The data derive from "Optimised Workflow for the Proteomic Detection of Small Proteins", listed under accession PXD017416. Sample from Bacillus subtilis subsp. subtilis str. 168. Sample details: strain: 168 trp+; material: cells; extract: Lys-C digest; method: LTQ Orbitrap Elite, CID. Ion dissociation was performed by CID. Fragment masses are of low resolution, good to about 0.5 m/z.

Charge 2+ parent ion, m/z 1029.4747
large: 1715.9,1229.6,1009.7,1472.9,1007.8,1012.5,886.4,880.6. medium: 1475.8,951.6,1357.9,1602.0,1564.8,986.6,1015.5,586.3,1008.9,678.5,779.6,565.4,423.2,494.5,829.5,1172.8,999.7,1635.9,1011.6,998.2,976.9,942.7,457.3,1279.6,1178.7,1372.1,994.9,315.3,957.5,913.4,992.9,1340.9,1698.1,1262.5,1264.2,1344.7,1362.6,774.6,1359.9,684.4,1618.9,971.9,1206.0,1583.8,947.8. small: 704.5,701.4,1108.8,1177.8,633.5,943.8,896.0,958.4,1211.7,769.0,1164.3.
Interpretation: (cam)-VWNEDQGYETTLAAFEK
Estimated confidence: high
Modified residues: carbamidomethylation on the N-terminus
Molecular formula: C92H132N22O32
Monoisotopic mass: 2056.9378 Da
Matched intensity: 65%
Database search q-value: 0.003
Precursor neutral mass: 2056.935 Da
Stretches of unproven order: F15-K17
Assignments: 315.3 a(2); 423.2 y(3); 457.3 b(3); 494.5 y(4); 565.4 y(5); 586.3 b(4); 678.5 y(6); 684.4 b(5)-NH3; 701.4 b(5); 779.6 y(7); 829.5 b(6); 880.6 y(8); 886.4 b(7); 942.7 y(16)-H2O++; 951.6 y(16)++; 1009.7 y(9); 1172.8 y(10); 1178.7 b(9); 1211.7 y(11)-H2O; 1229.6 y(11); 1262.5 b(10)-NH3; 1279.6 b(10); 1357.9 y(12); 1362.6 b(11)-H2O; 1472.9 y(13); 1475.8 b(12)-H2O; 1564.8 b(13); 1583.8 y(14)-H2O; 1602.0 y(14); 1618.9 b(14)-NH3; 1635.9 b(14); 1715.9 y(15)